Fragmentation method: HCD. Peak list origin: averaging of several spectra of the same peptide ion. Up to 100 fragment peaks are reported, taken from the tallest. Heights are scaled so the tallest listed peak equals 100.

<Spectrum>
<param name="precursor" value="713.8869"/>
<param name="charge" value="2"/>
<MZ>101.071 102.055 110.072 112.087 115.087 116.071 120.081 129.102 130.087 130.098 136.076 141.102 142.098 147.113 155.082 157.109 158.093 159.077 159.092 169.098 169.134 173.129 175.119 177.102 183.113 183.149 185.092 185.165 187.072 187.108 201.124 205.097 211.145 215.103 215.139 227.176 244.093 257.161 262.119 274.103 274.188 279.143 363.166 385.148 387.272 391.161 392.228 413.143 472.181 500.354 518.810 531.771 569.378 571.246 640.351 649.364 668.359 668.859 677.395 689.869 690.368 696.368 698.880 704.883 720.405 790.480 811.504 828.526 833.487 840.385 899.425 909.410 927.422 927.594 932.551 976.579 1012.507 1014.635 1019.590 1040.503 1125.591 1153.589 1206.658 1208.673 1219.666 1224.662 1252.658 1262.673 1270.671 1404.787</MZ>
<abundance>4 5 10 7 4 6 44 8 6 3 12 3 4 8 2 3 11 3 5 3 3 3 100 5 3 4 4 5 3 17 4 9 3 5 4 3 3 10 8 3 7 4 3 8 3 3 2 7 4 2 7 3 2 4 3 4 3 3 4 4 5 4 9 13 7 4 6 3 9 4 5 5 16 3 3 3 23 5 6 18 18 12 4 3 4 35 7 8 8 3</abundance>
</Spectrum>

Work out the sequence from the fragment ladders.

The 2+ precursor at m/z 713.8869 corresponds to a neutral mass of 1425.759 Da.

y-ion series, C-terminus onward, starting at 19.018 (water plus a proton):
y1 175.119: +156.101 = R
y2 274.188: +99.069 = V
y3 387.272: +113.084 = L/I
y4 500.354: +113.082 = L/I
y(n) 828.526: +328.172 = a gap that this step does not resolve
y(n) 927.594: +99.068 = V
y(n) 1014.635: +87.041 = S
Gap between the last y ion and the whole peptide (MH+): 412.13 = a gap that this step does not resolve

Stepping through the b ions from the N-terminus, beginning from a proton (1.007):
b2 205.097: +204.090 = a gap that could be F + G
b3 262.119: +57.022 = G
b4 413.143: +151.024 = E(+21.98)
b(n) 840.385: +427.242 = a gap that this step does not resolve
b(n) 927.422: +87.037 = S
b(n) 1040.503: +113.081 = L/I
b(n) 1153.589: +113.086 = L/I
b(n) 1252.658: +99.069 = V
From the last b ion up to MH+ less water: 156.10 = R

From b 840.385, y 828.526 and the neutral mass: 241.14 = a gap that could be L/I + Q

The steps fix [gap 204.090]GE[+21.9819]SV[gap 241.14]SLLVR, where a mass stands for residues that they leave open. Leu and Ile weigh the same, so both are written L.

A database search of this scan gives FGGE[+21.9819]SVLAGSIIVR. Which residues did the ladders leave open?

204.090: FG, 204.090 by calculation
241.14: LAG, 241.143 by calculation
Its calculated mass is 1425.759 Da, and the precursor gives 1425.759.

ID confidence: 99%
Fragment ions: y1 175.119, y2 274.188, y3 387.272, y4 500.354, y8 828.526, y9 927.594, y10 1014.635, y13 2+ 640.351, b2 205.097, b3 262.119, b4 413.143, b9 840.385, b10 927.422, b11 1040.503, b12 1153.589, b13 1252.658, y1-H2O 157.109, y1-NH3 158.093, y2-NH3 257.161, y5-H2O 569.378, y8-NH3 811.504, y13-NH3 1262.673, b10-H2O 909.410, a2 177.102, a4 385.148, a10 899.425, a11 1012.507, a12 1125.591, a13 1224.662, prec-H2O 2+ 704.883, int. SV-H2O 169.098, int. SI-CO 173.129, int. SI-H2O 183.113, int. SV 187.108, int. SI 201.124, int. II 227.176, R-NH3 immonium 112.087, F immonium 120.081